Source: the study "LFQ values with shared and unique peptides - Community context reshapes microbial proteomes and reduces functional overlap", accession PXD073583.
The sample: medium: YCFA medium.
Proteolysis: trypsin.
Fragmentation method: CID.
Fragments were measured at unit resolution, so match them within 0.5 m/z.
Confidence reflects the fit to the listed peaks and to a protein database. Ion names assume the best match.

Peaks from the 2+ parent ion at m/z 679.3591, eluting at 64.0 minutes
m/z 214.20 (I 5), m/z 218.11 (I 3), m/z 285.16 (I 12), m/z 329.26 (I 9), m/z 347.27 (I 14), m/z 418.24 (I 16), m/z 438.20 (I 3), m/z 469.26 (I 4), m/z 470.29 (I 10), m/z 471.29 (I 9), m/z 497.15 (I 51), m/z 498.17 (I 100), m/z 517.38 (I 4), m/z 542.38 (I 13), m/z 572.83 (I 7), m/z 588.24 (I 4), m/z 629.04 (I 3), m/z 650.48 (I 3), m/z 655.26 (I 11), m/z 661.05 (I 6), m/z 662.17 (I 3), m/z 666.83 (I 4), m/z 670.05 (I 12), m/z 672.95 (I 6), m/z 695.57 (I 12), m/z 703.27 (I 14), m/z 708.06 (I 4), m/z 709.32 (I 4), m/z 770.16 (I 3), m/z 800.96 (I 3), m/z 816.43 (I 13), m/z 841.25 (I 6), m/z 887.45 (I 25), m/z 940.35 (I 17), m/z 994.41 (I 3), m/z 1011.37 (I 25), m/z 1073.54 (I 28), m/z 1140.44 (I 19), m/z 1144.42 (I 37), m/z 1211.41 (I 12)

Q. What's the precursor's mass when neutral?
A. 1356.704 Da, calculated as (m/z − 1.00728) × 2.

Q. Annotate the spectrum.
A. 218.11 (y2 +AK), 347.27 (y3 +E), 418.24 (y4 +A), 517.38 (y5 +V), 588.24 (y6 +A), 703.27 (y7 +D), 816.43 (y8 +L), 887.45 (y9 +A), 1073.54 (y10 +W), 1144.42 (y11 +A), 572.83 (y11 2+), 214.20 (b2 +NV), 285.16 (b3 +A), 542.38 (b5 +WA), 655.26 (b6 +L), 770.16 (b7 +D), 841.25 (b8 +A), 940.35 (b9 +V), 1011.37 (b10 +A), 1140.44 (b11 +E), 1211.41 (b12 +A), 329.26 (y3-H2O), 994.41 (b10-NH3), 670.05 (precursor-H2O 2+)

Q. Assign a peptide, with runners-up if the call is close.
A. NVAWALDAVAEAK (secure, 99%)

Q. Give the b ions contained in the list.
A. b2, b3, b5, b6, b7, b8, b9, b10, b11 and b12.

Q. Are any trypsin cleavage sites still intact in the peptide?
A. No.